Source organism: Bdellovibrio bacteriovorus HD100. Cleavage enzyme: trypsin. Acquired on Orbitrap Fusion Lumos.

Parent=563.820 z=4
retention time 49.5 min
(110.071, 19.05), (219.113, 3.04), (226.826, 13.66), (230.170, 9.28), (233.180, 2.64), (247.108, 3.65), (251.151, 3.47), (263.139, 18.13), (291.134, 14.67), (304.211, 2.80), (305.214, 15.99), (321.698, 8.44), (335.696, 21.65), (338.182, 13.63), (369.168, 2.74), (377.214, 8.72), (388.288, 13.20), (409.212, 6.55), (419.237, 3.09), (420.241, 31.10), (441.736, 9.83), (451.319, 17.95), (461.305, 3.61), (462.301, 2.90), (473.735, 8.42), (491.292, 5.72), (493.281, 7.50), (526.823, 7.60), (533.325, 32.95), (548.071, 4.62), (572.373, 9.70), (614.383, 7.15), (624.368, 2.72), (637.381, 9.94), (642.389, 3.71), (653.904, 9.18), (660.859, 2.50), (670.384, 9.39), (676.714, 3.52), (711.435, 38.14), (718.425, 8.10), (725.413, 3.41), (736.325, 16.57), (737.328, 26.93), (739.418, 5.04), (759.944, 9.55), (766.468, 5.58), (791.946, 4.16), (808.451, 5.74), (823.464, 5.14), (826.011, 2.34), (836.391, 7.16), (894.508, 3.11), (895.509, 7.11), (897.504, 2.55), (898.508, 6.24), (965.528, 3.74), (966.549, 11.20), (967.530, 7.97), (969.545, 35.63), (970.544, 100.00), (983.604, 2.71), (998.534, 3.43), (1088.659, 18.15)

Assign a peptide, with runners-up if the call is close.
(+304.21)-DLHM(+15.99)EYK(+304.21)PYK(+304.21) (high)

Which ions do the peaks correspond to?
711.435 -> y3 | 533.325 -> b2 | 420.241 -> b1 | 335.696 -> b3++ | 110.071 -> H immonium | 451.319 -> y1 | 305.214 -> tag ion | 572.373 -> y4++ | 759.944 -> y7-CH4SO++ | 670.384 -> b3 | 653.904 -> y5++ | 473.735 -> b5++ | 718.425 -> y6++ | 614.383 -> y2 | 409.212 -> b4++ | 791.946 -> y7++ | 642.389 -> a3 | 725.413 -> internal-EYK(+304.21)